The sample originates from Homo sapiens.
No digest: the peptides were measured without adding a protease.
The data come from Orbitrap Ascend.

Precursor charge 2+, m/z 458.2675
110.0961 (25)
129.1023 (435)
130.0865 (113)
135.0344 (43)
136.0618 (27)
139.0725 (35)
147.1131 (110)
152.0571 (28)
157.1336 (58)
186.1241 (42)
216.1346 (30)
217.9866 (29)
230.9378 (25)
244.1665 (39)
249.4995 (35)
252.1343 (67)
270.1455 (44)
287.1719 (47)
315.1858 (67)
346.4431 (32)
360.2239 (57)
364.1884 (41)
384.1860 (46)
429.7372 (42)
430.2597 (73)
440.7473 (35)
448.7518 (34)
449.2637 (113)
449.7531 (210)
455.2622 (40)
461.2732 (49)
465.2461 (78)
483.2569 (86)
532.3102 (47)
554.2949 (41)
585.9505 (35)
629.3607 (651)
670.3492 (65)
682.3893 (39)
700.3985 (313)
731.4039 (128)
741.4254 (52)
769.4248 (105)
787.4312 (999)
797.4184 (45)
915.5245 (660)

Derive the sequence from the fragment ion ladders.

For the precursor at m/z 458.2675 in charge state 2+, the neutral mass is 914.520 Da.

Beginning at water plus a proton (19.018), read the y ions from the C-terminus:
y1 147.1131: +128.0953 = K
y(n) 360.2239: +213.1108 = perhaps G + R, or N + V (order unknown)
y(n) 461.2732: +101.0493 = T
y(n) 532.3102: +71.0370 = A
y(n) 629.3607: +97.0505 = P
y(n) 700.3985: +71.0378 = A
y(n) 787.4312: +87.0327 = S
From the end of the y ladder to the whole peptide (MH+): 128.10 = K

Here is the b series, read from the N-terminus and starting from a proton (1.007):
b2 216.1346: +215.1273 = perhaps K + S (order unknown)
b3 287.1719: +71.0373 = A
b5 455.2622: +168.0903 = perhaps A + P (order unknown)
b(n) 670.3492: +215.0870 = perhaps N + T, or Q + S (order unknown)
b(n) 769.4248: +99.0756 = V
How far from the last b ion to MH+ minus water? 128.09 = K

The complement of y 360.2239 lies 114.04 from b 670.3492: perhaps N, or G + G

From these steps alone: KSAPAT(114.04 Da)VK.

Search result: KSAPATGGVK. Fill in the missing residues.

114.04 = GG (calculated 114.043)
Its calculated mass is 914.519 Da, and the precursor gives 914.520.

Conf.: 99%
Fragment assignments: y1-H2O at 129.1023; y1-NH3 at 130.0865; y1 at 147.1131; b2 at 216.1346; b3-NH3 at 270.1455; b3 at 287.1719; y7 2+ at 315.1858; y4 at 360.2239; PATGG internal at 384.1860; precursor-H2O 2+ at 449.2637; precursor-NH3 2+ at 449.7531; b5 at 455.2622; y5 at 461.2732; PATGGV internal at 483.2569; y6 at 532.3102; y7 at 629.3607; b8 at 670.3492; y8-H2O at 682.3893; y8 at 700.3985; a9 at 741.4254; b9 at 769.4248; y9 at 787.4312; precursor at 915.5245